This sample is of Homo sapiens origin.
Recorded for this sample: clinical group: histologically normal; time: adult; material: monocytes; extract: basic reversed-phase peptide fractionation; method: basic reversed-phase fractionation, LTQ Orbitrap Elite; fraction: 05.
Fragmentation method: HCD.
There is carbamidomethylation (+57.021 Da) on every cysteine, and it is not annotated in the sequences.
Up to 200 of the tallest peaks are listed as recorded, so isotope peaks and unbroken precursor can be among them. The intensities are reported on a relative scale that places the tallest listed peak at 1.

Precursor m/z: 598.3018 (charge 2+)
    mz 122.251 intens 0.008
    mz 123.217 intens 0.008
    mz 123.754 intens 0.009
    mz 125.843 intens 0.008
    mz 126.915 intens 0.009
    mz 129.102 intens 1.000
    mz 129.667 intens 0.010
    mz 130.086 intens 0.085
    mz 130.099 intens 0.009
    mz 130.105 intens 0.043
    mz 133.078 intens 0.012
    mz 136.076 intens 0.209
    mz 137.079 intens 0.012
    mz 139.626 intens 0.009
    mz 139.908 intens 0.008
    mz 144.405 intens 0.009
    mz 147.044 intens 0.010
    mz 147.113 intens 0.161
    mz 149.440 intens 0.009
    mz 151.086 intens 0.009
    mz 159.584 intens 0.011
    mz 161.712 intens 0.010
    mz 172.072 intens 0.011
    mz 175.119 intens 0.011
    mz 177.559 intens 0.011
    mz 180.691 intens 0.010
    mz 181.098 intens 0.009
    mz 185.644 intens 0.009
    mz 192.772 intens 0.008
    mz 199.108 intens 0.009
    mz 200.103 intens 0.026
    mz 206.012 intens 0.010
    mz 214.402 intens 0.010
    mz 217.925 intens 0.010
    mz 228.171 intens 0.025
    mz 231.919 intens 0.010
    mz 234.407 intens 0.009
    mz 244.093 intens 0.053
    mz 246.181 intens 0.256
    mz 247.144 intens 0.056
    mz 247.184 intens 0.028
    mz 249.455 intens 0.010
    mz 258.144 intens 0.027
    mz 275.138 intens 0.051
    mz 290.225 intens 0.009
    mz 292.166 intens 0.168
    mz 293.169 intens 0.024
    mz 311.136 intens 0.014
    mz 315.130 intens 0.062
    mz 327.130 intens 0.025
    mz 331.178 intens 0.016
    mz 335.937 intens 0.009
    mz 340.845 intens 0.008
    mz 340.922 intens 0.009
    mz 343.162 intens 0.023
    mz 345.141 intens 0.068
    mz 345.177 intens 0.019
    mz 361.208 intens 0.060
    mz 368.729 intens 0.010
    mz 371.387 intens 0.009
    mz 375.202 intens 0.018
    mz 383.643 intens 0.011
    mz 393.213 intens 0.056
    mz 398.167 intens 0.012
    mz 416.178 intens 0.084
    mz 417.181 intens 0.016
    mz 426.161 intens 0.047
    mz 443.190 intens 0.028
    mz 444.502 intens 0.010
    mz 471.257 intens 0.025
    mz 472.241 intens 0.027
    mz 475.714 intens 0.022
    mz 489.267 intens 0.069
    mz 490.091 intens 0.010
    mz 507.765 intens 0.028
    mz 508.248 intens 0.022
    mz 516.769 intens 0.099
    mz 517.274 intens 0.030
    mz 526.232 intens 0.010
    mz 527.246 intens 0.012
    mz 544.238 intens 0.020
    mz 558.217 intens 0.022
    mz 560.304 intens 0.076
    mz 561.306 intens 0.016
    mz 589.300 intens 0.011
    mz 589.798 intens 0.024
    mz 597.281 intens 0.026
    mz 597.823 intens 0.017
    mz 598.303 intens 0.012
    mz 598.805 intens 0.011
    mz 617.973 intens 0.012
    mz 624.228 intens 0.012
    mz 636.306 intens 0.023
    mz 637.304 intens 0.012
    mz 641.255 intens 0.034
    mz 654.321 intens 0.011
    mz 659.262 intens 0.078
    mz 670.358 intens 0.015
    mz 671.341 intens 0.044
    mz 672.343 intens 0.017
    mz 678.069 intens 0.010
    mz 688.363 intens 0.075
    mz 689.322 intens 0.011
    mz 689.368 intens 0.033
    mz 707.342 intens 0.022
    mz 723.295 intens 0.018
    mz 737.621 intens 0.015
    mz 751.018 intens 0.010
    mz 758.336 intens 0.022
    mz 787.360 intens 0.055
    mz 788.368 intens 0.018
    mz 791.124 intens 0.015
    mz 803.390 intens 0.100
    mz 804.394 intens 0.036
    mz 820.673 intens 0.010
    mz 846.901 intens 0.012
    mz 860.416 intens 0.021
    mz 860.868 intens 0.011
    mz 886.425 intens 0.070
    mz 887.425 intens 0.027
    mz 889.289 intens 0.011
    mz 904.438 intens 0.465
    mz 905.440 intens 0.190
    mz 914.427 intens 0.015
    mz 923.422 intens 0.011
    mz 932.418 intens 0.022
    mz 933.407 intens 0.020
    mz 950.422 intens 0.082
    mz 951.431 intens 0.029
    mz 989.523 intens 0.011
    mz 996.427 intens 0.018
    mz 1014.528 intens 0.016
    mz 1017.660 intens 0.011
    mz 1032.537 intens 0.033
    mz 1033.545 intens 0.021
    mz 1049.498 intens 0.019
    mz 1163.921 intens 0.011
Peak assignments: 147.11 y1; 246.18 y2; 361.21 y3; 489.27 y4; 560.30 y5; 688.36 y6; 803.39 y7; 904.44 y8; 1032.54 y9; 516.77 y9++; 292.17 b2; 393.21 b3; 707.34 b6; 950.42 b8; 475.71 b8++; 1049.50 b9; 129.10 y1-H2O; 130.09 y1-NH3; 228.17 y2-H2O; 471.26 y4-H2O; 472.24 y4-NH3; 670.36 y6-H2O; 671.34 y6-NH3; 886.43 y8-H2O; 1014.53 y9-H2O; 507.77 y9-H2O++; 275.14 b2-NH3; 375.20 b3-H2O; 689.32 b6-H2O; 932.42 b8-H2O; 589.30 parent-H2O++; 598.30 parent++; 200.10 int(QA); 244.09 int(DQ); 315.13 int(DQA); 327.13 int(TDQ-H2O); 343.16 int(QDV); 345.14 int(TDQ); 345.18 int(KTD); 416.18 int(TDQA); 443.19 int(DQAQ); 136.08 immonium Y; 137.08 immonium Y isotope; 247.18 y2 isotope; 293.17 b2 isotope; 417.18 int(TDQA) isotope; 517.27 y9++ isotope; 561.31 y5 isotope; 598.81 parent++ isotope; 672.34 y6-NH3 isotope; 689.37 y6 isotope; 804.39 y7 isotope; 887.43 y8-H2O isotope; 905.44 y8 isotope; 951.43 b8 isotope; 1033.55 y9 isotope
Sequences that fit:
- YKTDQAQDVK [0.99]
Mods: none; Elemental formula: C51H82N14O19; Share of listed intensity explained: 78%; Cleavages seen: 9 of 9; Source protein: Signal recognition particle 9 kDa protein (SRP9, P49458); Protein positions: 51-60; Precursor neutral mass: 1194.589 Da; Residues the ladder does not order: none